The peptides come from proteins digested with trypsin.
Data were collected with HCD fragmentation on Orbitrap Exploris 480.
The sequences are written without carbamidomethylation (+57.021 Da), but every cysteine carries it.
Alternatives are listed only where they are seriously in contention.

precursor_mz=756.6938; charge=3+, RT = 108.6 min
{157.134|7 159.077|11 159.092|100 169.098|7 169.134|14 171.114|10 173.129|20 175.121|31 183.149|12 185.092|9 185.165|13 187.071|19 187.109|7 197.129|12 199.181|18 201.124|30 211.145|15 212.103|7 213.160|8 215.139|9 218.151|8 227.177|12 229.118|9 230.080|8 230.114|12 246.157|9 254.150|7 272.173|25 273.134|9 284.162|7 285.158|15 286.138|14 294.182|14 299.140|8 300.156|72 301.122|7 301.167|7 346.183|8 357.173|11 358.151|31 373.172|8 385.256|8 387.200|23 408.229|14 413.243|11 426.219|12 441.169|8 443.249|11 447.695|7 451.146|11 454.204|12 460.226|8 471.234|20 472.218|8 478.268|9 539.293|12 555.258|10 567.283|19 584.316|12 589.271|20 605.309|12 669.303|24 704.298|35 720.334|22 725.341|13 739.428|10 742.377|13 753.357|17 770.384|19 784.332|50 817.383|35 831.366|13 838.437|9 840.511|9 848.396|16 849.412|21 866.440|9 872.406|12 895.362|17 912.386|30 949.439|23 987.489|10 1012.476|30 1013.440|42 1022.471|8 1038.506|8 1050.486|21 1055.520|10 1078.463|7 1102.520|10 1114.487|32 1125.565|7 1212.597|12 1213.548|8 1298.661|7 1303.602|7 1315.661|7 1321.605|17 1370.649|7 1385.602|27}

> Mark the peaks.
m/z 294.18: y2
m/z 408.23: y3
m/z 555.26: y4
m/z 669.30: y5
m/z 784.33: y6
m/z 912.39: y7
m/z 1013.44: y8
m/z 1114.49: y9
m/z 1213.55: y10
m/z 1385.60: y12
m/z 187.07: b2
m/z 300.16: b3
m/z 413.24: b4
m/z 770.38: b7
m/z 1055.52: b10
m/z 605.31: y5-CH4SO
m/z 720.33: y6-CH4SO
m/z 848.40: y7-CH4SO
m/z 895.36: y7-NH3
m/z 447.70: y7-H2O^2
m/z 949.44: y8-CH4SO
m/z 1050.49: y9-CH4SO
m/z 1321.61: y12-CH4SO
m/z 567.28: b6-NH3
m/z 753.36: b7-NH3
m/z 866.44: b8-NH3
m/z 1038.51: b10-NH3
m/z 159.08: a2
m/z 285.16: internal LGN
m/z 286.14: internal IGD
m/z 358.15: internal GNW
m/z 373.17: internal GDVT
m/z 471.23: internal LGNW
m/z 472.22: internal WIGD
m/z 159.09: Imm-W

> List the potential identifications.
* ADILGNWIGDVTTQDNM(+15.99)NFK - very strong
Probable second peptide in the scan: SLTSLYSFIDPDR, 2+, precursor 757.38. Ions: y1 175.12, b2 201.12, y3 387.20, y7 849.41, y8 1012.48, y9 1125.57, y10 1212.60